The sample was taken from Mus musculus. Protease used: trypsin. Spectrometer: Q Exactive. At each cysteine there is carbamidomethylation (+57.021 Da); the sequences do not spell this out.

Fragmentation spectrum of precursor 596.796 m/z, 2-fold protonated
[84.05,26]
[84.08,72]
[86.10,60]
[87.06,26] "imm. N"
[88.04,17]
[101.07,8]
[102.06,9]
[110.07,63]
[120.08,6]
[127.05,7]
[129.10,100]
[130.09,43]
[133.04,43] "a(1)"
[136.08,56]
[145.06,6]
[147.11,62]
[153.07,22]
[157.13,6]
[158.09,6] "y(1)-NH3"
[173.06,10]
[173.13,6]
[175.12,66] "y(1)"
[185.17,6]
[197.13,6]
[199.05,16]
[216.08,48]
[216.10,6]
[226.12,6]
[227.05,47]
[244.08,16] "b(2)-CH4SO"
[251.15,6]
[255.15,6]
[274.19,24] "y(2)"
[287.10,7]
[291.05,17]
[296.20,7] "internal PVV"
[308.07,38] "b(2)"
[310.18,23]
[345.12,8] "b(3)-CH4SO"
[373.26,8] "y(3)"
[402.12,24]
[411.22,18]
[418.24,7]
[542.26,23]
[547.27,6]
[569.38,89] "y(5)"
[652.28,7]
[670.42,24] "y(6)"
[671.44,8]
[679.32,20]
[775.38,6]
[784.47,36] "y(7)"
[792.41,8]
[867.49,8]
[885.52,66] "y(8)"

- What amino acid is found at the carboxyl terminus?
  Arginine, symbol R.

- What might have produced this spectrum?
  CM(ox)TNTPVVVR (confident)

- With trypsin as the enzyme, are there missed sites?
  No, none.

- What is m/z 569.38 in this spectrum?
  For m/z 569.38, the assignment is y(5): the last 5 residues (PVVVR), charge 1+.

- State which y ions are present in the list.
  y1, y2, y3, y5, y6, y7 and y8.

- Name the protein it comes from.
  Pyrroline-5-carboxylate reductase 1, mitochondrial (Pycr1, Q922W5), residues 120 to 129 (not unique: other genes encoding it, 1).